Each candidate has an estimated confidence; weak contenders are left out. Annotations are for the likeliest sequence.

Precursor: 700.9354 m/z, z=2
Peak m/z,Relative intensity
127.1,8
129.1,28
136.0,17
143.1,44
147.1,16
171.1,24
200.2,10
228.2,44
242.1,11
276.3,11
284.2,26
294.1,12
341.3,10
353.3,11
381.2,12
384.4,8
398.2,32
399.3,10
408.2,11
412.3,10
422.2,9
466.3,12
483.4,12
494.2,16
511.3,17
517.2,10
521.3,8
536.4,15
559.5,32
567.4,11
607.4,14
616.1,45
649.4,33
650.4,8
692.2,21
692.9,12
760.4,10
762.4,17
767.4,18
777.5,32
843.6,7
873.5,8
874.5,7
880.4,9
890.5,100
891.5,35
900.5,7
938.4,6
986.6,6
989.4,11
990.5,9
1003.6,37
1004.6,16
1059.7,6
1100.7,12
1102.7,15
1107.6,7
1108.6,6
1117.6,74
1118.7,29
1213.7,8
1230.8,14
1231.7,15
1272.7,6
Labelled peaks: 147.1 y1 | 422.2 y3 | 536.4 y4 | 649.4 y5 | 777.5 y6 | 890.5 y7 | 1003.6 y8 | 1117.6 y9 | 559.5 y9^2+ | 1230.8 y10 | 616.1 y10^2+ | 171.1 b2 | 284.2 b3 | 398.2 b4 | 511.3 b5 | 129.1 y1-H2O | 760.4 y6-NH3 | 873.5 y7-NH3 | 986.6 y8-NH3 | 1213.7 y10-NH3 | 381.2 b4-NH3 | 494.2 b5-NH3 | 607.4 b6-NH3 | 143.1 a2 | 483.4 a5 | 692.2 parent-H2O^2+ | 399.3 b4 isotope | 650.4 y5 isotope | 891.5 y7 isotope | 1004.6 y8 isotope | 1118.7 y9 isotope
Candidates:
- GILNILQLNFKK - 95%
PTMs: none
Molecular formula: C66H113N17O16
Error: +0.8 ppm
Share of listed intensity explained: 68%
Cleavages seen: 9 of 11
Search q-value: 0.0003
Source protein: Vitellogenin 2 (vtg2, Q1MTC4)
Location: 135-146
Taxon: Danio rerio
Neutral mass: 1399.856 Da
Residues the ladder does not order: G1-I2, F10-K11

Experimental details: The sample derives from Danio rerio. Conditions of this sample: material: extracellular vesicles. Digestion of the proteins employed trypsin. Instrument: LTQ Orbitrap; fragmentation: HCD. MS2 resolution: low (0.5 m/z tolerance).